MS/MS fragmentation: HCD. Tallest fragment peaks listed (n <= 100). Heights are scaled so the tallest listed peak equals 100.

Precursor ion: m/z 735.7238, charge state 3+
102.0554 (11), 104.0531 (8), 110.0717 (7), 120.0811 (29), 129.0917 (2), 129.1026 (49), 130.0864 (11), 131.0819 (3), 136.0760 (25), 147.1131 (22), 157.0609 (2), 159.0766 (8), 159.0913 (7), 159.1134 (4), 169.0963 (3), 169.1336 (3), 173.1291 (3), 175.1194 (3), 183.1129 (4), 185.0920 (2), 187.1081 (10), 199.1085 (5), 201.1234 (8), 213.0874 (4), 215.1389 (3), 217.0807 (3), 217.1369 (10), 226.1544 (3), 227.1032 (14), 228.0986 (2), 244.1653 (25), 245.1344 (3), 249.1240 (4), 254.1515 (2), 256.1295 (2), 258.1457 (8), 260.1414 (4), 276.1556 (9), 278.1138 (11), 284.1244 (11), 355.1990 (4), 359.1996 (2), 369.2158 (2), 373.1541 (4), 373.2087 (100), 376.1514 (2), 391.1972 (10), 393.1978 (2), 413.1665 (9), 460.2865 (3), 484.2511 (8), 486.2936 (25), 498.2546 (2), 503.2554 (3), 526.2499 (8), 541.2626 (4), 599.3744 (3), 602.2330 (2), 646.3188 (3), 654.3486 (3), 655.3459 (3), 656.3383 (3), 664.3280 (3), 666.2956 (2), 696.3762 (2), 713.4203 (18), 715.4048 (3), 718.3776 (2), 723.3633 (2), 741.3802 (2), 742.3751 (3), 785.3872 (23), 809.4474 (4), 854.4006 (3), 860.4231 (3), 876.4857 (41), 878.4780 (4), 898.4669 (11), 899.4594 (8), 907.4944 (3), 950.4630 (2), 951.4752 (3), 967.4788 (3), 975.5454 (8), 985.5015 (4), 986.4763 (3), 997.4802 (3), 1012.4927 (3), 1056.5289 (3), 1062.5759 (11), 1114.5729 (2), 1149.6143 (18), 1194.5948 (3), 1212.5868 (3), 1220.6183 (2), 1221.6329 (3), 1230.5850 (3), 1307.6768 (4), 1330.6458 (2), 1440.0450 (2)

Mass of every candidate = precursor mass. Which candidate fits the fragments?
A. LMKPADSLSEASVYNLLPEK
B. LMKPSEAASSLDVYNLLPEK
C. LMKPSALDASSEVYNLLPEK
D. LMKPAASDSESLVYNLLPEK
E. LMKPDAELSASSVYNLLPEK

The answer is E.

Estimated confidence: firm, 99%
Fragment assignments:
mz,ion
102.0554,imm(E)
104.0531,imm(M)
129.1026,y1-H2O
130.0864,y1-NH3
131.0819,int SA-CO
136.0760,imm(Y)
147.1131,y1
159.0766,int SA
173.1291,int LS-CO
183.1129,int LS-H2O
185.0920,int PD-CO
187.1081,y3^2
199.1085,int PE-CO
201.1234,int LS
213.0874,int PD
217.1369,a2
226.1544,int KP
227.1032,int PE
245.1344,b2
258.1457,y2-H2O
260.1414,int MK
276.1556,y2
278.1138,int YN
284.1244,int PDA
355.1990,y3-H2O
373.2087,y3
391.1972,int YNL
393.1978,b7^2
413.1665,int PDAE
484.2511,b9-H2O^2
486.2936,y4
526.2499,int PDAEL
599.3744,y5
654.3486,y12^2
656.3383,b6
713.4203,y6
785.3872,b7
860.4231,b16^2
876.4857,y7
898.4669,b8
967.4788,b9-H2O
975.5454,y8
985.5015,b9
1056.5289,b10
1062.5759,y9
1149.6143,y10
1212.5868,b12-H2O
1230.5850,b12
1307.6768,y12